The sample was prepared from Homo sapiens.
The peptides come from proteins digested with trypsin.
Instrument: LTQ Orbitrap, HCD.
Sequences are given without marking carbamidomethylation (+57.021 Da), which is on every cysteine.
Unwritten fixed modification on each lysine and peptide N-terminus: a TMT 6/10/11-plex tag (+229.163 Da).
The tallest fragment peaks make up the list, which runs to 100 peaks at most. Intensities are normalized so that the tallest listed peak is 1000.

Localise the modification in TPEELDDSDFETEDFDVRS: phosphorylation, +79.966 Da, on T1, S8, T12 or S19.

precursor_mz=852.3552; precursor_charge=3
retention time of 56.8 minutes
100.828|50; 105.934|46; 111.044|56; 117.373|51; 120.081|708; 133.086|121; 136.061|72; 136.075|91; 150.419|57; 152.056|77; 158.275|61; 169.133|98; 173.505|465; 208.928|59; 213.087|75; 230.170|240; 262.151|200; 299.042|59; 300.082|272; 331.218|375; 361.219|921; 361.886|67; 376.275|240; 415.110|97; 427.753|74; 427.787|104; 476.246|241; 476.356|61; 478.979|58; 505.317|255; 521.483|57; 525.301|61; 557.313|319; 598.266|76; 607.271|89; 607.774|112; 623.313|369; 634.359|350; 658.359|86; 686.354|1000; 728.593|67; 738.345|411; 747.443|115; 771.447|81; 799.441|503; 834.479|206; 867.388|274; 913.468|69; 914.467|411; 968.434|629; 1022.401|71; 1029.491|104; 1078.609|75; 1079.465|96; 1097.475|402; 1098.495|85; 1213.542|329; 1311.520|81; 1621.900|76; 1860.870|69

S8 fits y8 at 968.434, y9 at 1097.475 and b9 at 1311.520; the alternative, T12, fails to. The evidence from b4 at 686.354, b5 at 799.441 and b6 at 914.467 fits S8 and not T1. It is S8, and not S19, that fits y3 at 361.219, y6 at 738.345 and y8 at 968.434. Modified at S8: TPEELDDS[+79.9663]DFETEDFDVRS.

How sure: firm, 99%
Marked peaks: 686.354 [b4], 361.219 [y3], 120.081 [imm F], 968.434 [y8], 799.441 [b5], 738.345 [y6], 914.467 [b6], 1097.475 [y9], 331.218 [b1], 623.313 [y5], 1213.542 [b9-H3PO4], 557.313 [b3], 867.388 [y7], 476.246 [y4], 230.170 [intact tag], 262.151 [y2], 1029.491 [b7], 1079.465 [y9-H2O], 658.359 [a4], 1311.520 [b9], 771.447 [a5]